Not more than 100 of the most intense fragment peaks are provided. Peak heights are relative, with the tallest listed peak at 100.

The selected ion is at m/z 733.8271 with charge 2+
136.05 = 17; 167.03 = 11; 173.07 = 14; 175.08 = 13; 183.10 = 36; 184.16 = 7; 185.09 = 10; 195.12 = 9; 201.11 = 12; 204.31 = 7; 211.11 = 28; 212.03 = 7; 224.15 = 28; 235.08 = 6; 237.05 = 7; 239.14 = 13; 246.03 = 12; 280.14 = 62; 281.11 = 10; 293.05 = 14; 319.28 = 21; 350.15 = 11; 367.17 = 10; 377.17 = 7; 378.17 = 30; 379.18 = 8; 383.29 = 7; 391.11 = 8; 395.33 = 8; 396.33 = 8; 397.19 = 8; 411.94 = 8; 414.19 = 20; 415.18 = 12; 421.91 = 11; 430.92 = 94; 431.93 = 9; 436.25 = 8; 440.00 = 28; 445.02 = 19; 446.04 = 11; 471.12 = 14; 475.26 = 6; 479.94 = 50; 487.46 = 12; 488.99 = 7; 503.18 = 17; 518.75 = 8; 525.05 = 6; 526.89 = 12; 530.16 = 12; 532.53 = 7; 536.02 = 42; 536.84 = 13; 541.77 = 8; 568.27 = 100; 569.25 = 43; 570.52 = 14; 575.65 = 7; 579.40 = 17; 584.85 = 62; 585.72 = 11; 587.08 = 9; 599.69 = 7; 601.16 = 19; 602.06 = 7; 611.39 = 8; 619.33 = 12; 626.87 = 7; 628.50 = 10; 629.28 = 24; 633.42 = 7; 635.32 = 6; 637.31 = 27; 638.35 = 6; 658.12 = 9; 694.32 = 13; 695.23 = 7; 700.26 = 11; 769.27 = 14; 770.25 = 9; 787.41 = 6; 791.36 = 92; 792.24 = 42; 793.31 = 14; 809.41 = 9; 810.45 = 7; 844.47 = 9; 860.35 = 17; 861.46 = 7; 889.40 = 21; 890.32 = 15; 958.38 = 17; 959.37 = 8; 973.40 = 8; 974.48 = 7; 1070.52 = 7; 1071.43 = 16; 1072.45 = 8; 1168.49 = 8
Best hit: LS(+79.97)PLSPGS(+79.97)PGPAAR
Probability: 0.60
Lower-ranked matches: LSPLS(+79.97)PGS(+79.97)PGPAAR, probability 0.40
Source protein: Zinc finger protein AEBP2 (Aebp2, Q9Z248) | Protein positions: 17-30 | Taxon: Mus musculus
Annotated peaks (first sequence): y1 175.08, y2 246.03, y4 414.19, y5 471.12, y6 568.27, y9 889.40, b3 378.17, y4-NH3 397.19, y7-H3PO4 637.31, y7-H3PO4^2 319.28, y8-H3PO4 694.32, y9-H3PO4 791.36, y10-H2O 958.38, y11-H2O 1071.43, y12-H2O 1168.49, y12-H2O^2 584.85, b2-H3PO4 183.10, b3-H3PO4 280.14, a3 350.15, b3 13C 379.18, y6 13C 569.25, y7-H3PO4 13C 638.35, y8-H3PO4 13C 695.23

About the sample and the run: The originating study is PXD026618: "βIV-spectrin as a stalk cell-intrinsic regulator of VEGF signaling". The sample is from Mus musculus. Mass spectrometer: Orbitrap Fusion Lumos. Fragment m/z values are accurate only to about 0.5.